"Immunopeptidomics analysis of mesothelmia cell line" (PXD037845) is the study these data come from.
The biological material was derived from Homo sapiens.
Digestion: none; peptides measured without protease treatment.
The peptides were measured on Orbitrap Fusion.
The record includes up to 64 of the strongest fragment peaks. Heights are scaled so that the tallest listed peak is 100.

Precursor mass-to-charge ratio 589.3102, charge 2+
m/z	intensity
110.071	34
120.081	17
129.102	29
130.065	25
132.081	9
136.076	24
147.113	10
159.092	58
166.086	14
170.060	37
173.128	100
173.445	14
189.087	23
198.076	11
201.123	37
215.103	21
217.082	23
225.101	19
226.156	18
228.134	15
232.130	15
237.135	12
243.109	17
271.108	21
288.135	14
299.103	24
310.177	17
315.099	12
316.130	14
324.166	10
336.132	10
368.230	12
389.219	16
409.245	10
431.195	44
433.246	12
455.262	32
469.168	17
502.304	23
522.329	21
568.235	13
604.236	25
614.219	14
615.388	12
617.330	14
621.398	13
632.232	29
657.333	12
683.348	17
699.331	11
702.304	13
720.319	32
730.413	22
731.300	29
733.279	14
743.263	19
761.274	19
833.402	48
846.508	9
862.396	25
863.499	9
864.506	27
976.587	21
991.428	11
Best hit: SEDPKYIINV
Confidence: 99%
Other contenders: none found
Molecular formula: C53H84N12O18; Calculated mass: 1176.6027 Da; Explained intensity: 15%; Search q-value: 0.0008; Taxon: Homo sapiens; Stretches of unproven order: S1-E2, P4-Y6, N9-V10
Identified fragments:
110.071	34	unassigned
120.081	17	unassigned
129.102	29	unassigned
130.065	25	unassigned
132.081	9	unassigned
136.076	24	immonium Y
147.113	10	unassigned
159.092	58	unassigned
166.086	14	unassigned
170.060	37	unassigned
173.128	100	unassigned
173.445	14	unassigned
189.087	23	a2
198.076	11	unassigned
201.123	37	unassigned
215.103	21	y2-NH3
217.082	23	b2
225.101	19	unassigned
226.156	18	unassigned
228.134	15	unassigned
232.130	15	y2
237.135	12	unassigned
243.109	17	unassigned
271.108	21	unassigned
288.135	14	unassigned
299.103	24	unassigned
310.177	17	unassigned
315.099	12	unassigned
316.130	14	unassigned
324.166	10	unassigned
336.132	10	unassigned
368.230	12	unassigned
389.219	16	unassigned
409.245	10	unassigned
431.195	44	unassigned
433.246	12	unassigned
455.262	32	unassigned
469.168	17	unassigned
502.304	23	unassigned
522.329	21	unassigned
568.235	13	unassigned
604.236	25	unassigned
614.219	14	unassigned
615.388	12	unassigned
617.330	14	unassigned
621.398	13	unassigned
632.232	29	unassigned
657.333	12	unassigned
683.348	17	unassigned
699.331	11	unassigned
702.304	13	b6-H2O
720.319	32	b6
730.413	22	unassigned
731.300	29	unassigned
733.279	14	unassigned
743.263	19	unassigned
761.274	19	unassigned
833.402	48	b7
846.508	9	y7
862.396	25	unassigned
863.499	9	unassigned
864.506	27	unassigned
976.587	21	unassigned
991.428	11	unassigned
Looks chimeric with: WEYDESHVI/2 at m/z 589.26, with 316.130 b2 | 368.230 y3 | 455.262 y4 | 699.331 y6 | 862.396 y7